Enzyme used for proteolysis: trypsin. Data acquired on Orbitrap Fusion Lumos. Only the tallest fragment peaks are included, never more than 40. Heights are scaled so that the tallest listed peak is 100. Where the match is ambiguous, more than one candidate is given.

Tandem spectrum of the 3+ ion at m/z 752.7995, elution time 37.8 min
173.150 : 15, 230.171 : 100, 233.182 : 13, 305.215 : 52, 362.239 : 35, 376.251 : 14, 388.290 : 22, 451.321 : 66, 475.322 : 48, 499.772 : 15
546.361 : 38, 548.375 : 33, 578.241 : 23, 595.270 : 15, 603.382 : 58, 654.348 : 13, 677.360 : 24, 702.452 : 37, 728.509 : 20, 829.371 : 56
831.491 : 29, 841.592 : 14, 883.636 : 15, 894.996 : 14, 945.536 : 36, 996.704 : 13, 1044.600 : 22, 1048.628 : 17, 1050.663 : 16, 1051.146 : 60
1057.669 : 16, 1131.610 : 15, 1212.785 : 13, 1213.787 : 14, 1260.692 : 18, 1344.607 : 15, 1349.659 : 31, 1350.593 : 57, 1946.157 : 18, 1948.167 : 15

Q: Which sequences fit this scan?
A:
1) [TMTpro]-GLAGVENVSELK[TMTpro]K[TMTpro] (prob. 99%)

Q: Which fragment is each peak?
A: 451.321 = y1, 883.636 = y2, 996.704 = y3, 1212.785 = y5, 362.239 = b1, 475.322 = b2, 546.361 = b3, 603.382 = b4, 702.452 = b5, 831.491 = b6, 945.536 = b7, 1044.600 = b8, 1260.692 = b10, 305.215 = intact tag, 1213.787 = y5+i

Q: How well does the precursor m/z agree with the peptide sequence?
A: Expected m/z 752.7963; deviation +4.3 ppm.

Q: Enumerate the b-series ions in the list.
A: b1, b2, b3, b4, b5, b6, b7, b8 and b10.

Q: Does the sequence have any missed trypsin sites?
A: n = 1; after K12.